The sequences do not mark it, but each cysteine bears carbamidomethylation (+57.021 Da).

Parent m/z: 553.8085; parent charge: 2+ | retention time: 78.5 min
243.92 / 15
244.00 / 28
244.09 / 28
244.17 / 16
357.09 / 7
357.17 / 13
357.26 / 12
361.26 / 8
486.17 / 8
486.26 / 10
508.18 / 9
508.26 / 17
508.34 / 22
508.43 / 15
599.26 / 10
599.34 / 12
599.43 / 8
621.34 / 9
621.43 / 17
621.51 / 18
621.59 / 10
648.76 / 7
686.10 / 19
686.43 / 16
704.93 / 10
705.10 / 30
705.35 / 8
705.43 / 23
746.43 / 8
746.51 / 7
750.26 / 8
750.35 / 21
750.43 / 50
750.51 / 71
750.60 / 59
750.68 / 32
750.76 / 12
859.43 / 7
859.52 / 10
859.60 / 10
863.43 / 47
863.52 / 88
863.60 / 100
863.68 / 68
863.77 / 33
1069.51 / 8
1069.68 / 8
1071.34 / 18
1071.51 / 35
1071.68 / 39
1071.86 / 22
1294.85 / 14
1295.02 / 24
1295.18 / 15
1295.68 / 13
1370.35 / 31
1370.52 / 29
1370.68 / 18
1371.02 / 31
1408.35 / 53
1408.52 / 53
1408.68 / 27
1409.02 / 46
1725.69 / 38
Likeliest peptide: DQIELFLTK
Confidence: 90%
Other contenders: none
Precursor error: +0.5 ppm; Cleavages seen: 6 of 8; Protein: Glycine--tRNA ligase (glyQS, Q6MTE4); Location: 238-246; Observed mass: 1105.602 Da; Termini: one end was not made by the enzyme; Order not fixed by the main ion series: D1-Q2, T8-K9
Fragment annotation: 244.09 b2, 357.17 b3, 361.26 y3, 486.26 b4, 508.34 y4, 599.34 b5, 621.51 y5, 746.43 b6, 750.51 y6, 859.52 b7, 863.60 y7

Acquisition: The study covers Mycoplasmoides genitalium G37 and Mycoplasma mycoides subsp. capri str. GM12. Recorded for this sample: strain: JCVI-Syn3A; material: membrane-enriched cell fraction; genotype: synthetic minimal genome; medium: SP4 medium with 3 mg/mL maltose; time: stationary phase; extract: trypsin/Lys-C digest, C18 cleanup. The digestion used trypsin. Instrument of acquisition: LTQ Orbitrap Velos Pro. Fragment masses are of low resolution, good to about 0.5 m/z.